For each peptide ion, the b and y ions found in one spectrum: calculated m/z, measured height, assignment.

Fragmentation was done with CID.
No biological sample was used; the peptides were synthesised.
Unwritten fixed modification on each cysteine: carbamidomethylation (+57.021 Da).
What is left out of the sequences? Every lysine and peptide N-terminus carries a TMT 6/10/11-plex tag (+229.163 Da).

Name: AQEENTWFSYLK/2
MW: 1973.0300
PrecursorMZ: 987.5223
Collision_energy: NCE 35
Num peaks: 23
301.21 12 b1
376.28 63 y1
429.27 29 b2
489.36 52 y2
558.31 52 b3
652.42 47 y3
687.35 55 b4
739.46 94 y4
773.39 6 y10++
801.39 43 b5
886.52 100 y5
902.44 62 b6
1072.60 66 y6
1088.52 53 b7
1173.65 38 y7
1235.59 66 b8
1287.69 58 y8
1322.62 40 b9
1416.74 47 y9
1485.68 24 b10
1545.78 28 y10
1598.77 59 b11
1673.84 20 y11

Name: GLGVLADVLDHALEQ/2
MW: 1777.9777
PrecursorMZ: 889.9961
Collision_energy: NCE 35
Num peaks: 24
400.28 2 b2
457.30 3 b3
460.24 2 y4
556.37 8 b4
597.30 6 y5
660.38 56 b11++
669.45 10 b5
695.90 46 b12++
712.33 17 y6
740.49 10 b6
752.44 44 b13++
816.96 100 b14++
825.41 16 y7
855.51 37 b7
924.48 6 y8
954.58 30 b8
1039.51 4 y9
1067.67 54 b9
1110.54 3 y10
1182.69 17 b10
1223.63 3 y11
1319.75 8 b11
1379.72 1 y13
1390.79 2 b12

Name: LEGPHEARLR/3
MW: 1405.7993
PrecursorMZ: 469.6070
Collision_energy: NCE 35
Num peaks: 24
175.12 23 y1
222.66 2 y3++
258.17 51 y4++
288.20 9 y2
322.70 4 y5++
343.25 18 b1
382.22 23 b5++
391.23 13 y6++
439.75 14 y7++
444.30 30 y3
446.74 25 b6++
472.30 12 b2
482.26 8 b7++
515.34 19 y4
529.32 34 b3
532.78 11 y9++
560.31 28 b8++
616.85 27 b9++
626.37 100 b4
644.38 14 y5
763.43 6 b5
781.44 8 y6
892.47 15 b6
963.51 1 b7

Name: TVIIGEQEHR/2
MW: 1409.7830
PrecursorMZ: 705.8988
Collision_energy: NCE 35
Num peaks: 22
312.18 62 y2
331.22 30 b1
349.66 4 y5++
378.18 2 y6++
430.29 46 b2
434.72 2 y7++
441.22 4 y3
491.26 3 y8++
540.79 4 y9++
543.37 60 b3
569.28 51 y4
618.84 16 b9++
656.45 66 b4
713.48 9 b5
755.34 58 y6
842.52 49 b6
868.43 50 y7
970.58 15 b7
981.51 50 y8
1080.58 34 y9
1099.62 100 b8
1236.68 46 b9

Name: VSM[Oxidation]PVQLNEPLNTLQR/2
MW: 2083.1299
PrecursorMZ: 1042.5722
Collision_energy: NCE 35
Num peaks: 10
329.24 17 b1
416.26 33 y3
563.31 17 b3
761.42 17 y13++
841.49 100 y7
1084.57 33 y9
1197.66 33 y10
1243.66 33 b9
1325.72 17 y11
1521.84 50 y13

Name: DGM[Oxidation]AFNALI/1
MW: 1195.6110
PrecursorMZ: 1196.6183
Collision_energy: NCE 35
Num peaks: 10
345.20 11 b1
402.22 1 b2
549.25 3 b3
577.33 1 y5
620.29 5 b4
767.36 14 b5
852.43 14 y8
881.40 16 b6
952.44 42 b7
1065.52 100 b8

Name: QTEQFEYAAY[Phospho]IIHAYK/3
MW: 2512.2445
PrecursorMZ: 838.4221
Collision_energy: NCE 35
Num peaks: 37
358.23 4 b1
374.22 30 y4++
376.28 32 y1
430.76 5 y5++
459.28 3 b2
487.31 5 y6++
539.34 80 y2
588.32 16 b3
608.82 8 y7++
610.38 87 y3
644.34 16 y8++
679.86 14 y9++
716.38 15 b4
747.44 100 y4
761.39 15 y10++
825.91 2 y11++
860.52 37 y5
863.45 12 b5
899.44 5 y12++
952.45 62 b13++
963.47 3 y13++
973.60 10 y6
987.96 53 b14++
992.49 41 b6
1027.99 2 y14++
1069.50 20 b15++
1078.52 11 y15++
1155.55 32 b7
1216.63 5 y7
1226.59 37 b8
1287.67 3 y8
1297.63 13 b9
1358.71 2 y9
1521.77 5 y10
1540.66 5 b10
1653.74 8 b11
1766.82 16 b12

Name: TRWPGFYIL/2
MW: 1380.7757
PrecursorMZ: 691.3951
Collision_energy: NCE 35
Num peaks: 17
245.19 3 y2
331.22 2 b1
385.73 1 b4++
414.24 4 b5++
487.32 24 b2
555.32 51 y4
569.31 100 b7++
612.34 23 y5
625.85 84 b8++
673.40 13 b3
709.39 5 y6
827.47 3 b5
895.47 5 y7
974.54 13 b6
1051.57 4 y8
1137.60 30 b7
1250.69 3 b8

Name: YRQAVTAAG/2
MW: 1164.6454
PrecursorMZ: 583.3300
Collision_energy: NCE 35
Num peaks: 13
374.72 4 b4++
393.23 1 b1
424.25 11 b5++
474.78 29 b6++
489.27 2 y6
510.30 95 b7++
545.81 100 b8++
549.33 3 b2
748.43 3 b4
773.43 2 y8
847.50 10 b5
948.55 5 b6
1019.58 5 b7